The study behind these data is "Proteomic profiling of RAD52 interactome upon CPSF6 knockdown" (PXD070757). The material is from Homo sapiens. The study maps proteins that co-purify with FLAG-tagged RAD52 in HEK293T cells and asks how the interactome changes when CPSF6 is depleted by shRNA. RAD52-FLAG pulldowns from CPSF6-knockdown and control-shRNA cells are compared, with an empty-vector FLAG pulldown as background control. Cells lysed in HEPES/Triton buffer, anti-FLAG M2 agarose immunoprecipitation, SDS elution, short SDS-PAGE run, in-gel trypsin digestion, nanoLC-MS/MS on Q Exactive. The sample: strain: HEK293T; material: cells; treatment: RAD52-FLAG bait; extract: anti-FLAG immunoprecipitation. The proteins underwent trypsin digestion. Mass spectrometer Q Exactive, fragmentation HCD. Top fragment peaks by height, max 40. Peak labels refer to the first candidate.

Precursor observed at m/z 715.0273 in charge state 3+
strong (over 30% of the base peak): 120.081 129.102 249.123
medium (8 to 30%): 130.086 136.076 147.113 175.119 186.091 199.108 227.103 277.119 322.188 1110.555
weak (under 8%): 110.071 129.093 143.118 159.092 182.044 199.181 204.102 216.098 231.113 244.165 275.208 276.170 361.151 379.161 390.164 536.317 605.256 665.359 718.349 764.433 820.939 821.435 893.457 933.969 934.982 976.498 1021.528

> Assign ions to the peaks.
147.113 (y1 +K), 275.208 (y2 +K), 536.317 (y4 +NF), 665.359 (y5 +E), 764.433 (y6 +V), 1021.528 (y8 +QE), 820.939 (y13++), 933.969 (y15++ +PE), 277.119 (b2 +FE), 129.102 (y1-H2O), 130.086 (y1-NH3), 249.123 (a2), 199.108 (internal-EP-CO), 216.098 (internal-SQ), 227.103 (internal-EP), 276.170 (internal-FK), 361.151 (internal-YSQ-H2O), 379.161 (internal-YSQ), 390.164 (internal-PEY), 605.256 (internal-PEYSQ), 120.081 (immonium F), 136.076 (immonium Y), 821.435 (y13++ isotope)

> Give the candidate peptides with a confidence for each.
FEPEYSQIKQEVENFKK
Probability: 99%

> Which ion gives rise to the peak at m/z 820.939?
For m/z 820.939, the assignment is y13++: the last 13 residues (YSQIKQEVENFKK), charge 2+.

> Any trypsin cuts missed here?
2, namely after K9 and K16.

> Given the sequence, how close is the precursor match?
theoretical_mz=715.0284; error=-1.5 ppm.